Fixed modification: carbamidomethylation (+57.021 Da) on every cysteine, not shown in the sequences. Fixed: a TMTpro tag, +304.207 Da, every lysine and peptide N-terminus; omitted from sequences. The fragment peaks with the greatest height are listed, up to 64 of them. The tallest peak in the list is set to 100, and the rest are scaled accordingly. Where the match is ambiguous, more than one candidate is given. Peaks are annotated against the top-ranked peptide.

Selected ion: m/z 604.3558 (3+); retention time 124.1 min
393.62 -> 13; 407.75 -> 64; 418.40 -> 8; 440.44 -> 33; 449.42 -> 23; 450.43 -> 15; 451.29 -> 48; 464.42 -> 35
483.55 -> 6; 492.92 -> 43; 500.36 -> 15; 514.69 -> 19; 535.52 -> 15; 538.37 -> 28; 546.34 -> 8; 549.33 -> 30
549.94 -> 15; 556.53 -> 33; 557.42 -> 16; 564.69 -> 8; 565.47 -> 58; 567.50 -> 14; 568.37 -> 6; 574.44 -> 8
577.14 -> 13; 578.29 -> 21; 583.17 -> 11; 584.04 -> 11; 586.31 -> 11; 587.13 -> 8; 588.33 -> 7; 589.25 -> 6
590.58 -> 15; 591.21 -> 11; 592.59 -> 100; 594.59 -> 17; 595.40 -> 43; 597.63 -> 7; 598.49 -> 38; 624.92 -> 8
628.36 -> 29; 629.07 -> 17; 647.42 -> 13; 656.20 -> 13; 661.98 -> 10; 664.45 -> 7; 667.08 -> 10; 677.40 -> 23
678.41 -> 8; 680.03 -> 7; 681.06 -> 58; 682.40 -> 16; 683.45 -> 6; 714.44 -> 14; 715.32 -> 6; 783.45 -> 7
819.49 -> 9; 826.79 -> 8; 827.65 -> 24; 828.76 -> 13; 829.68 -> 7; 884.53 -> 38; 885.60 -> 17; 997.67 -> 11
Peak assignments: 451.29 (y1 +K); 538.37 (y2 +S); 595.40 (y3 +G); 682.40 (y4 +S); 783.45 (y5 +T); 592.59 (y9(2+)); 418.40 (b1 +I); 565.47 (b8(2+)); 681.06 (b11(2+) +SGS); 664.45 (y4-H2O); 440.44 (b6-H2O(2+)); 556.53 (b8-H2O(2+)); 628.36 (b3 or b10-H2O(2+)); 598.49 (precursor-H2O(3+)); 683.45 (y4 isotope)
Best hit: IPLPTAMTSGSK, probability 0.99
Modified residues: only the fixed ones | Bonds covered: 7 of 11 | Species: Homo sapiens | Measured neutral mass: 1810.046 Da | Residues whose order the peaks leave open: P2-L3, P4-M7

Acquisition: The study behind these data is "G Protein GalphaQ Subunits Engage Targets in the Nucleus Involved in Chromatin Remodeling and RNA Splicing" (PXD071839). Taxon: Homo sapiens. Sample details: strain: HEK293A; material: cells; extract: streptavidin pulldown of biotinylated proteins; multiplexed conditions: Galphaq(Q209L)-TurboID, Galphaq(wild type)-TurboID, TurboID-CaaX control. The sample was digested using trypsin. Acquisition: CID on Orbitrap Fusion. Fragment m/z values are accurate only to about 0.5.